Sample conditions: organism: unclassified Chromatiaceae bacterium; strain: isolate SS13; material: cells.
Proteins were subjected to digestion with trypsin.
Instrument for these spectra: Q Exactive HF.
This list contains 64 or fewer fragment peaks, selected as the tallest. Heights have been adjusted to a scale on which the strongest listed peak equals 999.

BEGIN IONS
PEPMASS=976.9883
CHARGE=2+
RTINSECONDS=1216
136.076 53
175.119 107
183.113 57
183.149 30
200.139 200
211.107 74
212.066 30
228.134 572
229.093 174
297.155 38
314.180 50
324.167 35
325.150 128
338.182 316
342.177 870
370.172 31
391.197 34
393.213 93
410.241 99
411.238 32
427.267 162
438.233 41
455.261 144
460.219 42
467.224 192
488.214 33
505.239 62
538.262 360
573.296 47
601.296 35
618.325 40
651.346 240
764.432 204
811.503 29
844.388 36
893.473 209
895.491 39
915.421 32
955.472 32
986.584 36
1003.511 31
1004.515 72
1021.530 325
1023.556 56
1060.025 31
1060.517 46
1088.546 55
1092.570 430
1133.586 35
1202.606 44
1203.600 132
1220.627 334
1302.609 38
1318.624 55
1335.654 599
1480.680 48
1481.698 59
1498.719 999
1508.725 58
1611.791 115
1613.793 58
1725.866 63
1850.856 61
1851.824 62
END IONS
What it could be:
1. INNIFDQSQELLAEYR, probability 99%
Modifications: none
Calculated mass: 1951.9640 Da
Mass error: -1.0 ppm
Intensity explained: 64%
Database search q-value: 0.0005
Neutral mass: 1951.962 Da
Fragment annotation: imm(Y) at 136.08 | y1+ at 175.12 | a2+ at 200.14 | b2-NH3+ at 211.11 | b2+ at 228.13 | NN internal at 229.09 | a3+ at 314.18 | b3-H2O+ at 324.17 | b3-NH3+ at 325.15 | y2+ at 338.18 | b3+ at 342.18 | a4+ at 427.27 | b4-NH3+ at 438.23 | b4+ at 455.26 | y3+ at 467.22 | y4+ at 538.26 | y5+ at 651.35 | y6+ at 764.43 | y7+ at 893.47 | b8-NH3+ at 915.42 | y8-H2O+ at 1003.51 | y8+ at 1021.53 | y12-NH3+ at 1481.70 | y12+ at 1498.72 | y13+ at 1611.79